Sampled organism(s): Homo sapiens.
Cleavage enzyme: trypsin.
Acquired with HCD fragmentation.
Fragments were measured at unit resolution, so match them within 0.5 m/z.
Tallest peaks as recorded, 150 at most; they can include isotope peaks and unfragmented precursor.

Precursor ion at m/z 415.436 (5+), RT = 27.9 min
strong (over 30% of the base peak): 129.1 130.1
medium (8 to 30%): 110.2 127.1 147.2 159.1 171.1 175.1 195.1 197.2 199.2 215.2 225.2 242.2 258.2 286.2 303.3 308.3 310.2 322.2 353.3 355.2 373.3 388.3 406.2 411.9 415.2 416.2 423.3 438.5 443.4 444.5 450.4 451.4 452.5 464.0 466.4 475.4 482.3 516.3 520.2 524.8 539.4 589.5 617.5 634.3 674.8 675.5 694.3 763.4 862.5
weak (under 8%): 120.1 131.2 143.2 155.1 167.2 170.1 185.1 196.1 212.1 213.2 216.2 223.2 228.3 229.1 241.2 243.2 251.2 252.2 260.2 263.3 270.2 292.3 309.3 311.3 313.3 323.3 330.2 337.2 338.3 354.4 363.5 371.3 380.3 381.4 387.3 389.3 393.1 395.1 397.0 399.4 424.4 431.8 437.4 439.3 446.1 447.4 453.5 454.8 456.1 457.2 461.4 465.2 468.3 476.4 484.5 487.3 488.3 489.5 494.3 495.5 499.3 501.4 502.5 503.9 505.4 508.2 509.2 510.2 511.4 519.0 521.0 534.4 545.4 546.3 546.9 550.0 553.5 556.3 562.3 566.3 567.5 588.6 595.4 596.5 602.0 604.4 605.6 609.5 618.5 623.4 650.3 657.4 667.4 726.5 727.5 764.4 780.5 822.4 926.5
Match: LKLEQIDGHIAEHNSKIK - 99%
Chemical formula: C91H153N27O28; Theoretical neutral mass: 2072.1378 Da; Explained intensity: 20%; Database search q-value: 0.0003; Species: Homo sapiens; Measured neutral mass: 2072.144 Da; Order taken from the database: L1-K2, E4-D7, G8-H9, A11-E12
Fragment annotation:
H immonium	110.2
y1-H2O	129.1
y1	147.2
b2-NH3	225.2
b2	242.2
y2	260.2
b3	355.2
y3	388.3
y8^2	464.0
b4-H2O	466.4
y4	475.4
y9^2	520.2
y5	589.5
y11^2	617.5
b12^2 or y12^2	674.8
y6	726.5
y8	926.5